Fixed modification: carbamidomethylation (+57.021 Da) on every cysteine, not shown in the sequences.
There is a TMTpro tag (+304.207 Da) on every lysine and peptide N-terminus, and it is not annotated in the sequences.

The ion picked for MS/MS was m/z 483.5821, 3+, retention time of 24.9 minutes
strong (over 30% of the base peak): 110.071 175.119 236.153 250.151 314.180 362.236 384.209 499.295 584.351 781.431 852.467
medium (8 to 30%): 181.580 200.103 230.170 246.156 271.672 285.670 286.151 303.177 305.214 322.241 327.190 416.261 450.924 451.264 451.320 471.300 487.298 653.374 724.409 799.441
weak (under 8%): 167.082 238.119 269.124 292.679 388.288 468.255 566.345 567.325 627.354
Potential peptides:
- GHAGAS[Phospho]PALQR [0.99]
Modifications: phosphorylation on S6; Elemental formula: C52[13C]7H99N18[15N]2O20P; Monoisotopic mass: 1447.7258 Da; Error: -0.9 ppm; Bond coverage: 9 of 10; Source protein: Prostaglandin E2 receptor EP4 subtype (Ptger4, P32240); Residues: 268-278; Organism: Mus musculus; Measured neutral mass: 1447.724 Da
Explained peaks: 110.071 H immonium, 175.119 y1, 200.103 int(AGA), 250.151 b2(2+), 285.670 b3(2+), 286.151 y2-17, 292.679 y5(2+), 303.177 y2, 305.214 intact tag, 314.180 b4(2+), 327.190 y6-98(2+), 362.236 b1, 384.209 b6-98(2+), 416.261 y3, 450.924 precursor-98(3+), 468.255 b8-98(2+), 471.300 a2, 487.298 y4, 499.295 b2, 567.325 y5-17, 584.351 y5, 627.354 b4, 653.374 y6-98, 724.409 y7-98, 781.431 y8-98, 852.467 y9-98

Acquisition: The origin of the sample is Mus musculus. Recorded for this sample: material: bone marrow-derived macrophages. Enzyme: trypsin. Mass spectrometer: Orbitrap Eclipse. Fragmentation method: HCD.